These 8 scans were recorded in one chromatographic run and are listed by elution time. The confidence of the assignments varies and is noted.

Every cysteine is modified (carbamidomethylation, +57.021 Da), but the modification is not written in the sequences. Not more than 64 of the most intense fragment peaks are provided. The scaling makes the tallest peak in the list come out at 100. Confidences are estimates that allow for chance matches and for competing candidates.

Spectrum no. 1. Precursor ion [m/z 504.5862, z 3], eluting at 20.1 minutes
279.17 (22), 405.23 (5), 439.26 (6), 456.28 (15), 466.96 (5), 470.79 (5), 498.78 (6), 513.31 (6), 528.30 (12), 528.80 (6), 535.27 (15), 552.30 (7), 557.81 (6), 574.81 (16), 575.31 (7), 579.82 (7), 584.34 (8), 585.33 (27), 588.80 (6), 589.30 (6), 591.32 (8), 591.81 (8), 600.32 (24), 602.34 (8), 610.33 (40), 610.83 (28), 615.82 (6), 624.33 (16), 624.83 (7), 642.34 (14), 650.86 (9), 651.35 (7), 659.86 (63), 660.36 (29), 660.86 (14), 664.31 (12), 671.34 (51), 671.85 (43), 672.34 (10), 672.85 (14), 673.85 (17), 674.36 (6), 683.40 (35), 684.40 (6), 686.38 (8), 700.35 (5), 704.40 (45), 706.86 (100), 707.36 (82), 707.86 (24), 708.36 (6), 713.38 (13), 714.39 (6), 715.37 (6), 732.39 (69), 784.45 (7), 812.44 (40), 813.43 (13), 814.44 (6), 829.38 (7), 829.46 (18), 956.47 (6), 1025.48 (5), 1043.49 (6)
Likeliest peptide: VAERVQEKDSGFF - almost certain, 99%
Mods: none; Calculated mass: 1510.7416 Da; Organism: Homo sapiens; Precursor neutral mass: 1510.737 Da; Specificity: one end was not made by the enzyme
What each peak is:
279.17 (22) [unknown], 405.23 (5) [unknown], 439.26 (6) [unknown], 456.28 (15) [b4+], 466.96 (5) [unknown], 470.79 (5) [unknown], 498.78 (6) [unknown], 513.31 (6) [unknown], 528.30 (12) [b9++], 528.80 (6) [unknown], 535.27 (15) [unknown], 552.30 (7) [unknown], 557.81 (6) [unknown], 574.81 (16) [unknown], 575.31 (7) [unknown], 579.82 (7) [unknown], 584.34 (8) [unknown], 585.33 (27) [unknown], 588.80 (6) [unknown], 589.30 (6) [unknown], 591.32 (8) [unknown], 591.81 (8) [unknown], 600.32 (24) [b11++], 602.34 (8) [unknown], 610.33 (40) [unknown], 610.83 (28) [unknown], 615.82 (6) [unknown], 624.33 (16) [unknown], 624.83 (7) [unknown], 642.34 (14) [unknown], 650.86 (9) [unknown], 651.35 (7) [unknown], 659.86 (63) [unknown], 660.36 (29) [unknown], 660.86 (14) [unknown], 664.31 (12) [unknown], 671.34 (51) [y11++], 671.85 (43) [unknown], 672.34 (10) [unknown], 672.85 (14) [unknown], 673.85 (17) [b12++], 674.36 (6) [unknown], 683.40 (35) [b6+], 684.40 (6) [b6+ iso1], 686.38 (8) [unknown], 700.35 (5) [y6+], 704.40 (45) [unknown], 706.86 (100) [y12++], 707.36 (82) [unknown], 707.86 (24) [unknown], 708.36 (6) [unknown], 713.38 (13) [unknown], 714.39 (6) [unknown], 715.37 (6) [unknown], 732.39 (69) [unknown], 784.45 (7) [unknown], 812.44 (40) [b7+], 813.43 (13) [b7+ iso1], 814.44 (6) [unknown], 829.38 (7) [unknown], 829.46 (18) [y7+], 956.47 (6) [unknown], 1025.48 (5) [unknown], 1043.49 (6) [unknown]

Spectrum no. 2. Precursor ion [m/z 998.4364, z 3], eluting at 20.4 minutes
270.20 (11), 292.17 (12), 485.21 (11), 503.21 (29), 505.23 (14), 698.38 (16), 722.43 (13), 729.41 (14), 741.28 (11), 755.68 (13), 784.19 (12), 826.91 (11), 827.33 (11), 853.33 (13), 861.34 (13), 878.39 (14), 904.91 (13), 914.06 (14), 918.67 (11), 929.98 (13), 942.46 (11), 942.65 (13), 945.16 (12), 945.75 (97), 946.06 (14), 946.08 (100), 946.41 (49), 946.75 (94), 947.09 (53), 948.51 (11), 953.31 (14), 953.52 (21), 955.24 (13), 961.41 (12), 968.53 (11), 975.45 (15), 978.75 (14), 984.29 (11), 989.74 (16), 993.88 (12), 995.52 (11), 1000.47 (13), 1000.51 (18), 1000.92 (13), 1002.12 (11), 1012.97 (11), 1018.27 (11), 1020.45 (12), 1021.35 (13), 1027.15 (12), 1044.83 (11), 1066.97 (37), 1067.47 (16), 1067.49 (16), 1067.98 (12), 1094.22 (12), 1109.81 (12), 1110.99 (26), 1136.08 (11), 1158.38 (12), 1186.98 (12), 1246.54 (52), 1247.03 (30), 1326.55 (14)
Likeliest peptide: SAPSCPSSSPSPGEEPEGEGETDPEKVHL - highly likely, 90%
Mods: only the fixed ones; Calculated mass: 2992.2880 Da; Organism: Homo sapiens; Precursor neutral mass: 2992.287 Da; Specificity: one end was not made by the enzyme
What each peak is:
270.20 (11) [unknown], 292.17 (12) [unknown], 485.21 (11) [b5-H2O+], 503.21 (29) [b5+], 505.23 (14) [unknown], 698.38 (16) [unknown], 722.43 (13) [y6+], 729.41 (14) [b15++], 741.28 (11) [unknown], 755.68 (13) [unknown], 784.19 (12) [unknown], 826.91 (11) [unknown], 827.33 (11) [unknown], 853.33 (13) [unknown], 861.34 (13) [b9+], 878.39 (14) [unknown], 904.91 (13) [unknown], 914.06 (14) [unknown], 918.67 (11) [unknown], 929.98 (13) [unknown], 942.46 (11) [unknown], 942.65 (13) [unknown], 945.16 (12) [unknown], 945.75 (97) [unknown], 946.06 (14) [unknown], 946.08 (100) [y27+++], 946.41 (49) [unknown], 946.75 (94) [unknown], 947.09 (53) [unknown], 948.51 (11) [unknown], 953.31 (14) [unknown], 953.52 (21) [unknown], 955.24 (13) [unknown], 961.41 (12) [unknown], 968.53 (11) [unknown], 975.45 (15) [unknown], 978.75 (14) [unknown], 984.29 (11) [unknown], 989.74 (16) [unknown], 993.88 (12) [unknown], 995.52 (11) [unknown], 1000.47 (13) [unknown], 1000.51 (18) [unknown], 1000.92 (13) [unknown], 1002.12 (11) [unknown], 1012.97 (11) [unknown], 1018.27 (11) [unknown], 1020.45 (12) [unknown], 1021.35 (13) [unknown], 1027.15 (12) [unknown], 1044.83 (11) [unknown], 1066.97 (37) [y20++], 1067.47 (16) [y9+], 1067.49 (16) [unknown], 1067.98 (12) [unknown], 1094.22 (12) [unknown], 1109.81 (12) [unknown], 1110.99 (26) [y21++], 1136.08 (11) [unknown], 1158.38 (12) [unknown], 1186.98 (12) [unknown], 1246.54 (52) [y24++], 1247.03 (30) [unknown], 1326.55 (14) [y25++]

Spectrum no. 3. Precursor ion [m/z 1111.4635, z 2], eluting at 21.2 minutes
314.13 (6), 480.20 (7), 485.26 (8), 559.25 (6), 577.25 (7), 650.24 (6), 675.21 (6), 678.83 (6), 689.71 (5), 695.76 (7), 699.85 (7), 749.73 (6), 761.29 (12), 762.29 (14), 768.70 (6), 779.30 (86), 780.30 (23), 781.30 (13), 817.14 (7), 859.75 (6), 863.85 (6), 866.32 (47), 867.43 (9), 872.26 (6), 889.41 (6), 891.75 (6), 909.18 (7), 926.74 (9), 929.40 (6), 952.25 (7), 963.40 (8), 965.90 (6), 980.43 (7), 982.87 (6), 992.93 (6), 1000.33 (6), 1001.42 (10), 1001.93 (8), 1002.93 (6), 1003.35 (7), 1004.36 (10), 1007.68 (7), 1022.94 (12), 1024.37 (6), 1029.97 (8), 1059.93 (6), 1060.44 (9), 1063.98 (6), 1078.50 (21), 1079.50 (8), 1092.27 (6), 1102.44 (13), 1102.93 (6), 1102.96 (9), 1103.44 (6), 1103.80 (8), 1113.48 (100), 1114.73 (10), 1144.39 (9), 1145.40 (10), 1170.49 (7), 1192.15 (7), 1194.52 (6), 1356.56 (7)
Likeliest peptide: HITENGPTEVDYSPSDMQDS - highly likely, 90%
Mods: none; Calculated mass: 2220.9117 Da; Organism: Homo sapiens; Precursor neutral mass: 2220.912 Da; Specificity: one end was not made by the enzyme
What each peak is:
314.13 (6) [unknown], 480.20 (7) [y4+], 485.26 (8) [unknown], 559.25 (6) [unknown], 577.25 (7) [unknown], 650.24 (6) [unknown], 675.21 (6) [unknown], 678.83 (6) [unknown], 689.71 (5) [unknown], 695.76 (7) [unknown], 699.85 (7) [unknown], 749.73 (6) [unknown], 761.29 (12) [y7-H2O+], 762.29 (14) [y7-NH3+], 768.70 (6) [unknown], 779.30 (86) [y7+], 780.30 (23) [y7+ iso1], 781.30 (13) [unknown], 817.14 (7) [unknown], 859.75 (6) [unknown], 863.85 (6) [unknown], 866.32 (47) [y8+], 867.43 (9) [y8+ iso1], 872.26 (6) [unknown], 889.41 (6) [unknown], 891.75 (6) [unknown], 909.18 (7) [unknown], 926.74 (9) [unknown], 929.40 (6) [unknown], 952.25 (7) [unknown], 963.40 (8) [unknown], 965.90 (6) [unknown], 980.43 (7) [unknown], 982.87 (6) [unknown], 992.93 (6) [unknown], 1000.33 (6) [unknown], 1001.42 (10) [b18++], 1001.93 (8) [unknown], 1002.93 (6) [unknown], 1003.35 (7) [unknown], 1004.36 (10) [unknown], 1007.68 (7) [unknown], 1022.94 (12) [unknown], 1024.37 (6) [unknown], 1029.97 (8) [unknown], 1059.93 (6) [unknown], 1060.44 (9) [b10-H2O+], 1063.98 (6) [unknown], 1078.50 (21) [b10+], 1079.50 (8) [b10+ iso1], 1092.27 (6) [unknown], 1102.44 (13) [precursor-H2O++], 1102.93 (6) [unknown], 1102.96 (9) [unknown], 1103.44 (6) [unknown], 1103.80 (8) [unknown], 1113.48 (100) [unknown], 1114.73 (10) [unknown], 1144.39 (9) [y10+], 1145.40 (10) [unknown], 1170.49 (7) [unknown], 1192.15 (7) [unknown], 1194.52 (6) [unknown], 1356.56 (7) [b12+]

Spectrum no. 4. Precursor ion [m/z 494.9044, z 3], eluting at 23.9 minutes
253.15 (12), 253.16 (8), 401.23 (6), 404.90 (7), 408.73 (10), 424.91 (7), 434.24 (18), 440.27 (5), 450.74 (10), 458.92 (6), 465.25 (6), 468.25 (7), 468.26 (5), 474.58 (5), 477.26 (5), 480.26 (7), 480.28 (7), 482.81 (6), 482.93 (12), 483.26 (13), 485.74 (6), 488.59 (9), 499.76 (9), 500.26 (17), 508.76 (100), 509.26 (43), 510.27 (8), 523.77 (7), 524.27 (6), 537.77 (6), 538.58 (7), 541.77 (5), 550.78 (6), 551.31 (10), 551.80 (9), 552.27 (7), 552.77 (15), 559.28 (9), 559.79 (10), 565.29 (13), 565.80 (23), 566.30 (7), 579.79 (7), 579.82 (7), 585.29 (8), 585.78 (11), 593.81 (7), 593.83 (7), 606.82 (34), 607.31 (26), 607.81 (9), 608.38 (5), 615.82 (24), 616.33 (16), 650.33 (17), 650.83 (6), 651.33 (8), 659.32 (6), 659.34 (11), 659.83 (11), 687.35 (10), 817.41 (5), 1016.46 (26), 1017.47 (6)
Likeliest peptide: DKRSEAEEAITSF - almost certain, 99%
Mods: none; Calculated mass: 1481.6998 Da; Organism: Homo sapiens; Precursor neutral mass: 1481.691 Da
What each peak is:
253.15 (12) [y2+], 253.16 (8) [unknown], 401.23 (6) [unknown], 404.90 (7) [unknown], 408.73 (10) [b7++], 424.91 (7) [unknown], 434.24 (18) [unknown], 440.27 (5) [unknown], 450.74 (10) [unknown], 458.92 (6) [unknown], 465.25 (6) [unknown], 468.25 (7) [unknown], 468.26 (5) [unknown], 474.58 (5) [unknown], 477.26 (5) [unknown], 480.26 (7) [unknown], 480.28 (7) [unknown], 482.81 (6) [unknown], 482.93 (12) [unknown], 483.26 (13) [unknown], 485.74 (6) [unknown], 488.59 (9) [unknown], 499.76 (9) [b9-H2O++], 500.26 (17) [unknown], 508.76 (100) [b9++], 509.26 (43) [unknown], 510.27 (8) [unknown], 523.77 (7) [unknown], 524.27 (6) [unknown], 537.77 (6) [unknown], 538.58 (7) [unknown], 541.77 (5) [unknown], 550.78 (6) [unknown], 551.31 (10) [unknown], 551.80 (9) [unknown], 552.27 (7) [unknown], 552.77 (15) [unknown], 559.28 (9) [unknown], 559.79 (10) [unknown], 565.29 (13) [b10++], 565.80 (23) [unknown], 566.30 (7) [unknown], 579.79 (7) [unknown], 579.82 (7) [unknown], 585.29 (8) [unknown], 585.78 (11) [unknown], 593.81 (7) [unknown], 593.83 (7) [unknown], 606.82 (34) [b11-H2O++], 607.31 (26) [unknown], 607.81 (9) [unknown], 608.38 (5) [unknown], 615.82 (24) [b11++], 616.33 (16) [b5+], 650.33 (17) [b12-H2O++], 650.83 (6) [unknown], 651.33 (8) [unknown], 659.32 (6) [unknown], 659.34 (11) [b12++], 659.83 (11) [unknown], 687.35 (10) [b6+], 817.41 (5) [unknown], 1016.46 (26) [b9+], 1017.47 (6) [b9+ iso1]

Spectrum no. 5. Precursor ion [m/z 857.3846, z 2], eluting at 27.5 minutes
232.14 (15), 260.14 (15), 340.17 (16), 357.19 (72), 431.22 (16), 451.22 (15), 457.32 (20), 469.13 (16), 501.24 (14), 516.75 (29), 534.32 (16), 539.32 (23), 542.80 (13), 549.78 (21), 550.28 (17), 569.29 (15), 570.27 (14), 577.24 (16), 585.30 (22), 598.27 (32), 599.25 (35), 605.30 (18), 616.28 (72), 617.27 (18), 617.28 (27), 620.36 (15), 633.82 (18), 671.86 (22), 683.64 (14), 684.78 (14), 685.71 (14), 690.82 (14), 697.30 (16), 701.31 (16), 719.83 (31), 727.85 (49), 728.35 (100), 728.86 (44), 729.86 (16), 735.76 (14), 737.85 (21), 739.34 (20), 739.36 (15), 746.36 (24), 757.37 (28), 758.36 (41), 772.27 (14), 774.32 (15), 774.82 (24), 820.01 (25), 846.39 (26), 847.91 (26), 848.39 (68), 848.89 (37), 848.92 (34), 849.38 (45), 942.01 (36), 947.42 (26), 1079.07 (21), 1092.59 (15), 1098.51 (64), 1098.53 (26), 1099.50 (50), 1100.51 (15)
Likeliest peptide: QMPMQPPFPASASSTH - more likely than not, 75%
Precursor neutral mass: 1712.755 Da
What each peak is:
232.14 (15) [a2+], 260.14 (15) [b2+], 340.17 (16) [b3-NH3+], 357.19 (72) [b3+], 431.22 (16) [y4+], 451.22 (15) [unknown], 457.32 (20) [unknown], 469.13 (16) [unknown], 501.24 (14) [y10++], 516.75 (29) [unknown], 534.32 (16) [unknown], 539.32 (23) [unknown], 542.80 (13) [unknown], 549.78 (21) [y11++], 550.28 (17) [unknown], 569.29 (15) [unknown], 570.27 (14) [unknown], 577.24 (16) [unknown], 585.30 (22) [unknown], 598.27 (32) [b5-H2O+], 599.25 (35) [b5-NH3+], 605.30 (18) [unknown], 616.28 (72) [b5+], 617.27 (18) [b5+ iso1], 617.28 (27) [unknown], 620.36 (15) [unknown], 633.82 (18) [unknown], 671.86 (22) [unknown], 683.64 (14) [unknown], 684.78 (14) [unknown], 685.71 (14) [unknown], 690.82 (14) [unknown], 697.30 (16) [unknown], 701.31 (16) [unknown], 719.83 (31) [unknown], 727.85 (49) [y14++], 728.35 (100) [unknown], 728.86 (44) [unknown], 729.86 (16) [unknown], 735.76 (14) [unknown], 737.85 (21) [unknown], 739.34 (20) [y8-H2O+], 739.36 (15) [unknown], 746.36 (24) [unknown], 757.37 (28) [y8+], 758.36 (41) [unknown], 772.27 (14) [unknown], 774.32 (15) [unknown], 774.82 (24) [unknown], 820.01 (25) [unknown], 846.39 (26) [unknown], 847.91 (26) [unknown], 848.39 (68) [precursor-H2O++], 848.89 (37) [unknown], 848.92 (34) [unknown], 849.38 (45) [unknown], 942.01 (36) [unknown], 947.42 (26) [unknown], 1079.07 (21) [unknown], 1092.59 (15) [unknown], 1098.51 (64) [y11+], 1098.53 (26) [unknown], 1099.50 (50) [unknown], 1100.51 (15) [unknown]

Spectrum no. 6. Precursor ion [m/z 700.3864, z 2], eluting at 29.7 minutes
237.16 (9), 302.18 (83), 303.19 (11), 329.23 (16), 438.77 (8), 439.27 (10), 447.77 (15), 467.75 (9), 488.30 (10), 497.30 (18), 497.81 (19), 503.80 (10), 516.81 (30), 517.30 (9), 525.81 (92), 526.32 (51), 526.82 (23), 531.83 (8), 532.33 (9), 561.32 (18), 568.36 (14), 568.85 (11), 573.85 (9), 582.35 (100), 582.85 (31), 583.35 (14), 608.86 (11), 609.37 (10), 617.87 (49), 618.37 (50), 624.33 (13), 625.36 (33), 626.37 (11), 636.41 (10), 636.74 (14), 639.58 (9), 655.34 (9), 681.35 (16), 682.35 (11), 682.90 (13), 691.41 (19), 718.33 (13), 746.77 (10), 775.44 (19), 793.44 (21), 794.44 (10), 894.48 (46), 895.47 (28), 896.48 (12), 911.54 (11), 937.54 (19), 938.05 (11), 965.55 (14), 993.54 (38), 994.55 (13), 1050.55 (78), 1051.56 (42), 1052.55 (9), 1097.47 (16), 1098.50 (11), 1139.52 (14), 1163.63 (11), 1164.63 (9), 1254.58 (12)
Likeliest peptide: TARPQAPATVGLAF - almost certain, 99%
Mods: none; Calculated mass: 1398.7619 Da; Organism: Homo sapiens; Precursor neutral mass: 1398.758 Da; Specificity: one end was not made by the enzyme
What each peak is:
237.16 (9) [y2+], 302.18 (83) [unknown], 303.19 (11) [unknown], 329.23 (16) [b3+], 438.77 (8) [unknown], 439.27 (10) [unknown], 447.77 (15) [unknown], 467.75 (9) [unknown], 488.30 (10) [y5-H2O+], 497.30 (18) [unknown], 497.81 (19) [unknown], 503.80 (10) [unknown], 516.81 (30) [unknown], 517.30 (9) [unknown], 525.81 (92) [b11++], 526.32 (51) [unknown], 526.82 (23) [unknown], 531.83 (8) [unknown], 532.33 (9) [unknown], 561.32 (18) [unknown], 568.36 (14) [unknown], 568.85 (11) [unknown], 573.85 (9) [unknown], 582.35 (100) [b12++], 582.85 (31) [unknown], 583.35 (14) [unknown], 608.86 (11) [unknown], 609.37 (10) [unknown], 617.87 (49) [b13++], 618.37 (50) [unknown], 624.33 (13) [unknown], 625.36 (33) [b6+], 626.37 (11) [b6+ iso1], 636.41 (10) [unknown], 636.74 (14) [unknown], 639.58 (9) [unknown], 655.34 (9) [unknown], 681.35 (16) [unknown], 682.35 (11) [unknown], 682.90 (13) [unknown], 691.41 (19) [precursor-H2O++], 718.33 (13) [unknown], 746.77 (10) [unknown], 775.44 (19) [y8+], 793.44 (21) [b8+], 794.44 (10) [b8+ iso1], 894.48 (46) [b9+], 895.47 (28) [b9+ iso1], 896.48 (12) [unknown], 911.54 (11) [unknown], 937.54 (19) [unknown], 938.05 (11) [unknown], 965.55 (14) [a10+], 993.54 (38) [b10+], 994.55 (13) [b10+ iso1], 1050.55 (78) [b11+], 1051.56 (42) [b11+ iso1], 1052.55 (9) [unknown], 1097.47 (16) [unknown], 1098.50 (11) [unknown], 1139.52 (14) [unknown], 1163.63 (11) [b12+], 1164.63 (9) [b12+ iso1], 1254.58 (12) [unknown]

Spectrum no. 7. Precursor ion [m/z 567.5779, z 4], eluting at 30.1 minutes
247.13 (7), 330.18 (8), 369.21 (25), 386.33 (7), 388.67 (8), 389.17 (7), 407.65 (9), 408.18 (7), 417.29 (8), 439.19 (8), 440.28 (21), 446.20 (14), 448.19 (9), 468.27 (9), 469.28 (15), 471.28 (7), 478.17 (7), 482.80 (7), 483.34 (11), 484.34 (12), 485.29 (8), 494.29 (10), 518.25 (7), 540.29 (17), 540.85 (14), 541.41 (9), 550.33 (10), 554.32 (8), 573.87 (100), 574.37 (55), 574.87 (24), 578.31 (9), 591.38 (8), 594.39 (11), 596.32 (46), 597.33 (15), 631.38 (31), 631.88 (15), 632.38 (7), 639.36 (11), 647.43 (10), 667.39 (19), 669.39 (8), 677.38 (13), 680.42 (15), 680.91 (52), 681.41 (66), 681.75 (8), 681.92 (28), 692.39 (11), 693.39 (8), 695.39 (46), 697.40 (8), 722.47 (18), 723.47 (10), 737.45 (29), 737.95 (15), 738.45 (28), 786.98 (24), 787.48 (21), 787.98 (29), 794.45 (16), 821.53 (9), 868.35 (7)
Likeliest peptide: VQPVDGVVLVDPDLVKGKKVY - almost certain, 99%
Mods: none; Calculated mass: 2266.2937 Da; Organism: Homo sapiens; Precursor neutral mass: 2266.282 Da; Specificity: one end was not made by the enzyme
What each peak is:
247.13 (7) [unknown], 330.18 (8) [unknown], 369.21 (25) [unknown], 386.33 (7) [unknown], 388.67 (8) [unknown], 389.17 (7) [unknown], 407.65 (9) [unknown], 408.18 (7) [unknown], 417.29 (8) [unknown], 439.19 (8) [unknown], 440.28 (21) [unknown], 446.20 (14) [unknown], 448.19 (9) [unknown], 468.27 (9) [unknown], 469.28 (15) [unknown], 471.28 (7) [unknown], 478.17 (7) [unknown], 482.80 (7) [unknown], 483.34 (11) [unknown], 484.34 (12) [unknown], 485.29 (8) [unknown], 494.29 (10) [unknown], 518.25 (7) [unknown], 540.29 (17) [unknown], 540.85 (14) [unknown], 541.41 (9) [unknown], 550.33 (10) [unknown], 554.32 (8) [unknown], 573.87 (100) [y10++], 574.37 (55) [unknown], 574.87 (24) [unknown], 578.31 (9) [b6-H2O+], 591.38 (8) [unknown], 594.39 (11) [y5+], 596.32 (46) [b6+], 597.33 (15) [b6+ iso1], 631.38 (31) [y11++], 631.88 (15) [unknown], 632.38 (7) [unknown], 639.36 (11) [unknown], 647.43 (10) [unknown], 667.39 (19) [b13++ or a7+], 669.39 (8) [unknown], 677.38 (13) [b7-H2O+], 680.42 (15) [unknown], 680.91 (52) [y12++ or y19+++], 681.41 (66) [unknown], 681.75 (8) [unknown], 681.92 (28) [unknown], 692.39 (11) [unknown], 693.39 (8) [unknown], 695.39 (46) [b7+], 697.40 (8) [unknown], 722.47 (18) [y6+], 723.47 (10) [y6+ iso1], 737.45 (29) [y13++], 737.95 (15) [unknown], 738.45 (28) [unknown], 786.98 (24) [y14++], 787.48 (21) [unknown], 787.98 (29) [unknown], 794.45 (16) [b8+], 821.53 (9) [y7+], 868.35 (7) [unknown]

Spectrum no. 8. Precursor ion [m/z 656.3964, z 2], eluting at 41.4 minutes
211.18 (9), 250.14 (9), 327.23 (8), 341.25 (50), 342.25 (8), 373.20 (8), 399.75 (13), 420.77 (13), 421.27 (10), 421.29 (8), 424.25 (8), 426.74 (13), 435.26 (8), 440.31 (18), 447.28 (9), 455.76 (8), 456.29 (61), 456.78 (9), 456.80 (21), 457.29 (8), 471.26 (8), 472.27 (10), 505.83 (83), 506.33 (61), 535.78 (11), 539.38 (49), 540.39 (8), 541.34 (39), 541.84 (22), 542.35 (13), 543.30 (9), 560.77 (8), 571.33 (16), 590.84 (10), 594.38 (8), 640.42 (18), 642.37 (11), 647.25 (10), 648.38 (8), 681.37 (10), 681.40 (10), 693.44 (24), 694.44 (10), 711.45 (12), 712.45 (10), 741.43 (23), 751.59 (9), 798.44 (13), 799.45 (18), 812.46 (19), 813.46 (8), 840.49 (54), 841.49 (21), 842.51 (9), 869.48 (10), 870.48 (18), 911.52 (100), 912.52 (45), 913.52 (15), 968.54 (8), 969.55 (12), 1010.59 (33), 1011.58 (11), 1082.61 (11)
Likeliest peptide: IVQVVTAEAVAVL - almost certain, 99%
Mods: none; Calculated mass: 1310.7810 Da; Organism: Homo sapiens; Precursor neutral mass: 1310.778 Da; Specificity: one end was not made by the enzyme
What each peak is:
211.18 (9) [unknown], 250.14 (9) [unknown], 327.23 (8) [unknown], 341.25 (50) [b3+], 342.25 (8) [unknown], 373.20 (8) [unknown], 399.75 (13) [unknown], 420.77 (13) [unknown], 421.27 (10) [unknown], 421.29 (8) [unknown], 424.25 (8) [unknown], 426.74 (13) [unknown], 435.26 (8) [unknown], 440.31 (18) [b4+], 447.28 (9) [unknown], 455.76 (8) [unknown], 456.29 (61) [unknown], 456.78 (9) [unknown], 456.80 (21) [unknown], 457.29 (8) [unknown], 471.26 (8) [unknown], 472.27 (10) [y5+], 505.83 (83) [unknown], 506.33 (61) [unknown], 535.78 (11) [unknown], 539.38 (49) [b5+], 540.39 (8) [b5+ iso1], 541.34 (39) [unknown], 541.84 (22) [unknown], 542.35 (13) [unknown], 543.30 (9) [unknown], 560.77 (8) [unknown], 571.33 (16) [unknown], 590.84 (10) [unknown], 594.38 (8) [unknown], 640.42 (18) [b6+], 642.37 (11) [unknown], 647.25 (10) [unknown], 648.38 (8) [unknown], 681.37 (10) [unknown], 681.40 (10) [unknown], 693.44 (24) [b7-H2O+], 694.44 (10) [unknown], 711.45 (12) [b7+], 712.45 (10) [unknown], 741.43 (23) [unknown], 751.59 (9) [unknown], 798.44 (13) [unknown], 799.45 (18) [unknown], 812.46 (19) [a8+], 813.46 (8) [unknown], 840.49 (54) [b8+], 841.49 (21) [b8+ iso1], 842.51 (9) [unknown], 869.48 (10) [unknown], 870.48 (18) [unknown], 911.52 (100) [b9+], 912.52 (45) [b9+ iso1], 913.52 (15) [unknown], 968.54 (8) [unknown], 969.55 (12) [unknown], 1010.59 (33) [b10+], 1011.58 (11) [b10+ iso1], 1082.61 (11) [y11-NH3+]

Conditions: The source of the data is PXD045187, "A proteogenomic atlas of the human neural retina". Sample source (organism): Homo sapiens. Retina homogenised, reduced/alkylated, in-solution digestion with trypsin, chymotrypsin or LysC+AspN; Evosep One C18 (30 samples/day), timsTOF Pro 2, positive mode dda-PASEF. The protease here was chymotrypsin. Instrument used: timsTOF Pro 2. Expect fragment mass errors of up to 0.5 m/z.